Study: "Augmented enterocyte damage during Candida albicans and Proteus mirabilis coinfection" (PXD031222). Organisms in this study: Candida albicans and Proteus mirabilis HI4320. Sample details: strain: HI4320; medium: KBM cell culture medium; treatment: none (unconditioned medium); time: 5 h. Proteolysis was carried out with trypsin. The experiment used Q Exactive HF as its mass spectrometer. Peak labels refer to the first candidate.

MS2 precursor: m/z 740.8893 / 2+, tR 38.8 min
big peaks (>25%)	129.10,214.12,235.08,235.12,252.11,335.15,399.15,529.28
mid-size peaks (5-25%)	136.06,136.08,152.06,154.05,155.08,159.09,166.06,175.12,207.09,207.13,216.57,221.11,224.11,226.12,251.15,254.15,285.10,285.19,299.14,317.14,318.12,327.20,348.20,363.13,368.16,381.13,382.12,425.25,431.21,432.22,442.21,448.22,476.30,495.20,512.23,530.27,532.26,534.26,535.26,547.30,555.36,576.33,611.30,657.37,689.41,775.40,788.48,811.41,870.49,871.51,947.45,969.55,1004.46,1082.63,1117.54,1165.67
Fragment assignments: 432.22 y3; 529.28 y4; 657.37 y5; 870.49 y8; 969.55 y9; 1082.63 y10; 252.11 b2; 399.15 b3; 512.23 b4; 611.30 b5; 1165.67 y11-CH4SO; 235.08 b2-NH3; 335.15 b3-CH4SO; 381.13 b3-H2O; 382.12 b3-NH3; 495.20 b4-NH3; 547.30 b5-CH4SO; 224.11 a2; 214.12 int. VGG; 285.19 int. GVK; 327.20 int. LVGG; 348.20 int. PHL; 476.30 int. KPHL; 136.08 imm Y
ID: NHM[Oxidation]LVGGVKPHLY
Reliability: 99%
Mods: oxidation on M3 | Elemental formula: C67H105N19O17S | Calculated mass: 1479.7657 Da | Precursor error: -1.1 ppm | Explained intensity: 50% | Order taken from the database: N1-H2, G6-V8, H11-Y13